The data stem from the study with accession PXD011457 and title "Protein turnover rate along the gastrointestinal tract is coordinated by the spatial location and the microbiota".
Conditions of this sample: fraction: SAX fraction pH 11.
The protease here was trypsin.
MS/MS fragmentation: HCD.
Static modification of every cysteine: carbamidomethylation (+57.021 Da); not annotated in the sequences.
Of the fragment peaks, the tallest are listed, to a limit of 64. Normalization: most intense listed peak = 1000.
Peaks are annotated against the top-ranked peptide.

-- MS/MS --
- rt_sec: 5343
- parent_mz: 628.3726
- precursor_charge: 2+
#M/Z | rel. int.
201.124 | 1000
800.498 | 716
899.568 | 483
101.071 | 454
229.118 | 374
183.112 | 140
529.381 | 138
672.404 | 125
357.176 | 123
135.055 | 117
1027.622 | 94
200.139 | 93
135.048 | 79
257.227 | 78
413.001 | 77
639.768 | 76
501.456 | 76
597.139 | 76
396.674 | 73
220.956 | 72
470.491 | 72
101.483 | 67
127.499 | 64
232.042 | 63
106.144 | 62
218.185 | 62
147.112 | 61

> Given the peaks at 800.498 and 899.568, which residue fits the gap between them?
The peaks are 99.070 apart, matching valine (V) with residue mass 99.068.

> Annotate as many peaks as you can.
201.124 [a2], 800.498 [y7], 899.568 [y8], 101.071 [imm(Q)], 229.118 [b2], 529.381 [y4], 357.176 [b3], 1027.622 [y9], 147.112 [y1]

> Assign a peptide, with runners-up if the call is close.
* DIQVGDVIRLK (confident, 99%)

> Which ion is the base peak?
m/z 201.124 is a2: the first 2 residues (DI), charge 1+, minus CO.

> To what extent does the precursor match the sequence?
The computed m/z is 628.3721; the error is therefore +0.8 ppm.

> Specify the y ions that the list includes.
y1, y4, y7, y8 and y9.

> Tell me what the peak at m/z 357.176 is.
Ion b3 is the peak at m/z 357.176: the first 3 residues (DIQ), charge 1+.